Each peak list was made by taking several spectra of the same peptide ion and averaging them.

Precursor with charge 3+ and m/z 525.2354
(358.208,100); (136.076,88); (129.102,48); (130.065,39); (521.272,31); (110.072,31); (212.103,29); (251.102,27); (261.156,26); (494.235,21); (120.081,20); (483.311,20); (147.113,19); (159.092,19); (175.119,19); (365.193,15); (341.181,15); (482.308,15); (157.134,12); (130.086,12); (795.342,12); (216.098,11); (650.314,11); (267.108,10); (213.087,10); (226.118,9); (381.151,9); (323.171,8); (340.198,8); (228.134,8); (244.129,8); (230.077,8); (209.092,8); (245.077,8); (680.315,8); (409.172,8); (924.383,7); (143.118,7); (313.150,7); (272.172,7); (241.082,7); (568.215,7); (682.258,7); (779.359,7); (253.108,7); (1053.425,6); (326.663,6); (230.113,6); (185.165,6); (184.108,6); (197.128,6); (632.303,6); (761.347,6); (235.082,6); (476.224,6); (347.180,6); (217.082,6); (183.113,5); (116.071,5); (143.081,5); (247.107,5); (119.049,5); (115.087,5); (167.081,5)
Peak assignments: 147.113 is y1+; 261.156 is y2+; 358.208 is y3+; 521.272 is y4+; 650.314 is y5+; 779.359 is y6+; 228.134 is b2+; 365.193 is b3+; 494.235 is b4+; 680.315 is b5+; 795.342 is b6+; 924.383 is b7+; 1053.425 is b8+; 129.102 is y1-H2O+; 130.086 is y1-NH3+; 244.129 is y2-NH3+; 340.198 is y3-H2O+; 341.181 is y3-NH3+; 632.303 is y5-H2O+; 761.347 is y6-H2O+; 347.180 is b3-H2O+; 476.224 is b4-H2O+; 184.108 is internal PN-CO; 212.103 is internal PN; 217.082 is internal DE-CO; 245.077 is internal DE; 267.108 is internal HE; 381.151 is internal NHE; 568.215 is internal HEWD; 110.072 is immonium H; 136.076 is immonium Y; 159.092 is immonium W
Top hit: LNHEWDEEYPNK
Reliability: 99%
Monoisotopic mass: 1572.6845 Da | Cleavages seen: 10 of 11 | From protein: 2-oxoglutarate dehydrogenase E1 component (sucA, P0AFG3)

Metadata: The biological material was derived from Escherichia coli. The data were collected using HCD fragmentation.